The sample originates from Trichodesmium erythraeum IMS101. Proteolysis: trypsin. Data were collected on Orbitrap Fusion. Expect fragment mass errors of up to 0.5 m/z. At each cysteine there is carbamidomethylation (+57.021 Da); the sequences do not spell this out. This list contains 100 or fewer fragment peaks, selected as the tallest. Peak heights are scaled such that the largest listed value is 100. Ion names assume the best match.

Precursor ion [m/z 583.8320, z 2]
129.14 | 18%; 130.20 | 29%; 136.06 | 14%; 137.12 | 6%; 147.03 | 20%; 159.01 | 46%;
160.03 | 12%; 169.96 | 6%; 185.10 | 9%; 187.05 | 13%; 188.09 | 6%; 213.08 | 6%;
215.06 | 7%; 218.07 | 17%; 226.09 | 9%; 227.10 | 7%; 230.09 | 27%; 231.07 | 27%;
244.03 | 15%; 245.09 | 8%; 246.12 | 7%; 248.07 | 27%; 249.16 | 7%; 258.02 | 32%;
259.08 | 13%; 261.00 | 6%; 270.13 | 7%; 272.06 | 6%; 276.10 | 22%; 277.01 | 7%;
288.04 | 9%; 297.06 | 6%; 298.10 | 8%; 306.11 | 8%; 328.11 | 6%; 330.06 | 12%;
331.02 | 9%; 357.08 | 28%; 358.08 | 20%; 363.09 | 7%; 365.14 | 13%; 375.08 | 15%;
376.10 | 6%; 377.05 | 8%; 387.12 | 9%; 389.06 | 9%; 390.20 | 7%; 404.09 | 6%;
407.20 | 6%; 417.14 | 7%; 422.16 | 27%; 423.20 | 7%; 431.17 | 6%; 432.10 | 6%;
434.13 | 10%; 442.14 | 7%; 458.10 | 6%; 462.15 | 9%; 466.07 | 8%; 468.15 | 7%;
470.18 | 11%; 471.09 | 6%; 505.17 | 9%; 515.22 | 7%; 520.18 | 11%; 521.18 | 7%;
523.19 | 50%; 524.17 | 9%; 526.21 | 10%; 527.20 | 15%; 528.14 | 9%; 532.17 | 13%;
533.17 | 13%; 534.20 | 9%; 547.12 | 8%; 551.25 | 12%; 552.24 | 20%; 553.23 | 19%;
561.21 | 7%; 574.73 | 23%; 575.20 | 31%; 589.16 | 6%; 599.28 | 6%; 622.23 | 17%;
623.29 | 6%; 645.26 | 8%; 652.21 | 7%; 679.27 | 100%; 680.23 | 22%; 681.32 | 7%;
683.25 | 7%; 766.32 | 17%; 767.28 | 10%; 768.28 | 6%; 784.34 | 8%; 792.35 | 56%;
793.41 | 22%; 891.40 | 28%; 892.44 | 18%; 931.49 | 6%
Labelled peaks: [(147.03, "y1 +K"), (218.07, "y2 +A"), (365.14, "y3 +F"), (422.16, "y4 +G"), (523.19, "y5 +T"), (622.23, "y6 +V"), (679.27, "y7 +G"), (792.35, "y8 +I"), (891.40, "y9 +V"), (276.10, "b2 +QF"), (375.08, "b3 +V"), (404.09, "y4-18"), (505.17, "y5-18"), (258.02, "b2-18"), (357.08, "b3-18"), (470.18, "b4-18"), (527.20, "b5-18"), (784.34, "b8-18"), (931.49, "b9-18"), (248.07, "a2"), (575.20, "precursor-18^2+"), (423.20, "y4 iso1"), (524.17, "y5 iso1"), (623.29, "y6 iso1"), (680.23, "y7 iso1"), (793.41, "y8 iso1"), (892.44, "y9 iso1")]
Rank 1: QFVIGVTGFAK - 99%
PTMs: none
Molecular formula: C56H87N13O14
Error: -0.1 ppm
Source protein: Circadian clock oscillator protein KaiC (kaiC, Q10Y24)
Protein positions: 394-404